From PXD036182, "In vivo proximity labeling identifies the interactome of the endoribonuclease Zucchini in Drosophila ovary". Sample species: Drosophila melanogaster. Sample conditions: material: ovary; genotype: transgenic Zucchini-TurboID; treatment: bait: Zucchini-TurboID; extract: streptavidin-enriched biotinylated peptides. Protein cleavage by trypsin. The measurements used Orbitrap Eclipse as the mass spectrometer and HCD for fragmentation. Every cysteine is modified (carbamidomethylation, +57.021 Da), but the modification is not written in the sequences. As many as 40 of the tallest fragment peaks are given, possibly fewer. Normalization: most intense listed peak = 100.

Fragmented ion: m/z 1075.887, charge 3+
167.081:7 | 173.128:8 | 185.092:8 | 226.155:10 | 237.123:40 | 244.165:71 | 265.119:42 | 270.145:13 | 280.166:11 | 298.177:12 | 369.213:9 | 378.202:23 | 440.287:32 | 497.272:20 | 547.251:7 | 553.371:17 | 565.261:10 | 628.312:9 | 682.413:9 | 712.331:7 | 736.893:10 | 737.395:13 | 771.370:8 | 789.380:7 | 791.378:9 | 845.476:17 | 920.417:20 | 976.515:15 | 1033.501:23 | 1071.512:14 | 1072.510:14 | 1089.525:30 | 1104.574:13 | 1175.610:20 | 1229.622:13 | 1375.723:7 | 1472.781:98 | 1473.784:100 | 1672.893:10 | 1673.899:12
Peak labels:
y13 M+1: 1473.784
y13: 1472.781
y2: 244.165
b2: 265.119
a2: 237.123
y4: 440.287
b9: 1089.525
b3: 378.202
internal PSLAQ: 497.272
y10: 1175.610
y5: 553.371
y7: 845.476
y8: 976.515
b9-18 M+1: 1072.510
b9-18: 1071.512
y9: 1104.574
y13(2+) M+1: 737.395
internal SIP: 298.177
y15 M+1: 1673.899
internal SIP-18: 280.166
y13(2+): 736.893
y15: 1672.893
y2-18: 226.155
internal PSLAQM: 628.312
y6: 682.413
internal PSLA: 369.213
b6-18: 771.370
internal PS: 185.092
y12: 1375.723
b6: 789.380
internal PS-18: 167.081
Interpretation: TYLFTYSNVYTSISIPSLAQMYELPVPK
How sure: 99%
Elemental formula: C152H229N31O44S
Theoretical neutral mass: 3224.6355 Da
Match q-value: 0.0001
Observed mass: 3224.639 Da
Stretches of unproven order: T1-Y2, F4-Y6, S7-V9, Y10-I13, S14-I15, S17-L18, P25-V26, P27-K28